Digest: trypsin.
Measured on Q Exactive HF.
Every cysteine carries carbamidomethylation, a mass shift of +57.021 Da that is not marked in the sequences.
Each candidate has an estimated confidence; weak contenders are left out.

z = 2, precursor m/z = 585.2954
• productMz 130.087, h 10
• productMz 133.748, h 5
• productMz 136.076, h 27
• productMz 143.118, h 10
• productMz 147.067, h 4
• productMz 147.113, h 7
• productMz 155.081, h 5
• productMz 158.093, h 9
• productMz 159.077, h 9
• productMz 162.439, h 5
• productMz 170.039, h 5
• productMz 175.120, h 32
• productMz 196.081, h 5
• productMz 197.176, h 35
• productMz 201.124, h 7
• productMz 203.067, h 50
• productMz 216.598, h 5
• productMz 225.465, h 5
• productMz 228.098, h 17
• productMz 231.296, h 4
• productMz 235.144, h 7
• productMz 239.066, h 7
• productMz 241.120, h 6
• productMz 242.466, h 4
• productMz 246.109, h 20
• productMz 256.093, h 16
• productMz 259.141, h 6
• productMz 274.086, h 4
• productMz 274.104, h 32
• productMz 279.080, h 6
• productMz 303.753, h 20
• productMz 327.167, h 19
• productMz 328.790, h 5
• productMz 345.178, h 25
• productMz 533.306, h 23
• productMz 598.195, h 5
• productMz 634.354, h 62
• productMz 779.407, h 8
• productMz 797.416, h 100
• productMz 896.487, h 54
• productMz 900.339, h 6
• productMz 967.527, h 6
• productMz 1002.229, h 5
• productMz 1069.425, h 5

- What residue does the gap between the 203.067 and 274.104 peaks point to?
  For a gap of 71.037, the match is alanine (A), with residue mass 71.037.

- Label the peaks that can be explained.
  * 136.076 = imm(Y)
* 158.093 = y1-NH3
* 159.077 = int. TG
* 175.120 = y1
* 201.124 = int. LS
* 203.067 = b2
* 246.109 = a3
* 256.093 = b3-H2O
* 259.141 = y2-NH3
* 274.104 = b3
* 533.306 = y5
* 634.354 = y6
* 779.407 = y7-H2O
* 797.416 = y7
* 896.487 = y8
* 967.527 = y9

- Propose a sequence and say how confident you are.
  SDAVYTGLSTR (99%)